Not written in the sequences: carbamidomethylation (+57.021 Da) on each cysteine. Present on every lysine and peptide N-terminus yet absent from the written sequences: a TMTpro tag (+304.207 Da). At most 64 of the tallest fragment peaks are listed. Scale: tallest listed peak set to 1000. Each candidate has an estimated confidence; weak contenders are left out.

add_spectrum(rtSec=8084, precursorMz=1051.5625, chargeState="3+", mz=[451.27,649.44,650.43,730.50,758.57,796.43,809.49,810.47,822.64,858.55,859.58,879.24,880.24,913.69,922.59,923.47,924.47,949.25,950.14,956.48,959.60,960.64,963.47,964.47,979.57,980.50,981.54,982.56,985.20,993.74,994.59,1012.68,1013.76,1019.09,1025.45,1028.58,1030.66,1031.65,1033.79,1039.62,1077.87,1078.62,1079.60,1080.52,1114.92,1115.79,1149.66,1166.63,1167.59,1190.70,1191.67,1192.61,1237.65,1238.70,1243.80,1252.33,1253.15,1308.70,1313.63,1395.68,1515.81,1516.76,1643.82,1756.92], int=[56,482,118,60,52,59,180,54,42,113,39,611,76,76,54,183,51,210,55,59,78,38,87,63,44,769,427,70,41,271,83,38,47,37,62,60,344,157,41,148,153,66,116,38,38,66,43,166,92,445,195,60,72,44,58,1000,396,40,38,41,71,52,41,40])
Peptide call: IQALQTACPDLQLSAASVGNCPTK at M+1
Match confidence: good, 90%
Runners-up: none
Elemental formula: C122[13C]14H229N33[15N]4O43S2; Protein match: Pericentriolar material 1 protein (PCM1, Q15154); Protein positions: 763-786; Taxon: Homo sapiens; Order not fixed by the main ion series: I1-L4, P9-L11, P22-T23
Labelled peaks: y1 (451.27), y3 (649.44), y3 13C (650.43), b4 (730.50), y4 (809.49), y4 13C (810.47), b12^2+ (822.64), b5 (858.55), b5 13C (859.58), b13^2+ (879.24), b14-18^2+ (913.69), b14^2+ (922.59), y5 (923.47), y5 13C (924.47), b15-18^2+ (949.25), b6 (959.60), b6 13C (960.64), y6-17 (963.47), y6-17 13C (964.47), y6 (980.50), b16^2+ (993.74), b7-18 (1012.68), b7 (1030.66), b7 13C (1031.65), b18-18^2+ (1077.87), y7 (1079.60), y7 13C (1080.52), y8-17 (1149.66), y8 (1166.63), y8 13C (1167.59), b8 (1190.70), b8 13C (1191.67), y9 (1237.65), y9 13C (1238.70), b21^2+ (1252.33), y10 (1308.70), y11 (1395.68), b11 (1515.81), b11 13C (1516.76), b12 (1643.82), b13 (1756.92)

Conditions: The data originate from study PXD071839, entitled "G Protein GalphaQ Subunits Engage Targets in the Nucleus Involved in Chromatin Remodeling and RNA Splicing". This sample is of Homo sapiens origin. Proximity labeling screen to identify signaling partners of the G protein alpha subunit Galphaq in HEK293A cells using TurboID fused to wild-type or constitutively active (Q209L) Galphaq, with a plasma membrane-targeted TurboID-CaaX as a non-specific control, each in triplicate. Biotinylated proteins were captured by streptavidin and quantified by TMT10plex multiplexed LC-MS/MS. Conditions of this sample: strain: HEK293A; material: cells; extract: streptavidin pulldown of biotinylated proteins; multiplexed conditions: Galphaq(Q209L)-TurboID, Galphaq(wild type)-TurboID, TurboID-CaaX control. The sample was digested using trypsin. Setup: Orbitrap Fusion, CID. Fragment masses are of low resolution, good to about 0.5 m/z.